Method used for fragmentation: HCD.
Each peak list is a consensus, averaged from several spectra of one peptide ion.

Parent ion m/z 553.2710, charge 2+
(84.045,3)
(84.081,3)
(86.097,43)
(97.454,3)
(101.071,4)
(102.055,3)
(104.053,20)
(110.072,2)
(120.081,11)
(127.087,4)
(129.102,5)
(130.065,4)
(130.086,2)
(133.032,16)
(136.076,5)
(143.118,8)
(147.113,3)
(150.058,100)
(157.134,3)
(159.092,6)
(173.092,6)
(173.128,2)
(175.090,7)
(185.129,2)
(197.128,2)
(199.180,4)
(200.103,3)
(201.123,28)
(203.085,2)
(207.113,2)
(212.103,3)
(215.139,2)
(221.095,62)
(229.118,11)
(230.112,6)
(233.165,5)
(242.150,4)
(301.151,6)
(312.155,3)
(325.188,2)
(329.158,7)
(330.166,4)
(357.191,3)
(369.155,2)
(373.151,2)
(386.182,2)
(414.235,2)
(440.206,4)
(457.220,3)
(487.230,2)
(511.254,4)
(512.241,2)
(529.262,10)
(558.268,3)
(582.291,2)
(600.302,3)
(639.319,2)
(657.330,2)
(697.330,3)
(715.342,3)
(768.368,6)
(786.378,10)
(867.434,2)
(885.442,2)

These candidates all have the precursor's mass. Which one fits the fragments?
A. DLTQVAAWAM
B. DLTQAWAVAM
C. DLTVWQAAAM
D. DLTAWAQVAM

Best fit: B
b and y ions matched in the spectrum: 5 for A, 8 for B, 5 for C and 6 for D.

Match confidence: 99%
Fragment matches: y1 (150.058), y2 (221.095), immonium L/I (86.097), a2 (201.123), immonium M (104.053), b2 (229.118), b5 (529.262), b7 (786.378), internal AWA (329.158), internal TQ (230.112), immonium W (159.092), b7-H2O (768.368), internal TQA (301.151), immonium Q (101.071), internal AVA (242.150), b3 (330.166), b5-H2O (511.254), b6 (715.342), b3-H2O (312.155), internal QA (200.103), b6-H2O (697.330), internal TQ-H2O (212.103), immonium Q-NH3 (84.045), internal WAV (357.191), internal QAWA (457.220), internal QAW (386.182), b8 (885.442), internal TQAW (487.230), internal LT (215.139), internal LTQA (414.235), b8-H2O (867.434), internal LT-H2O (197.128), y2-H2O (203.085)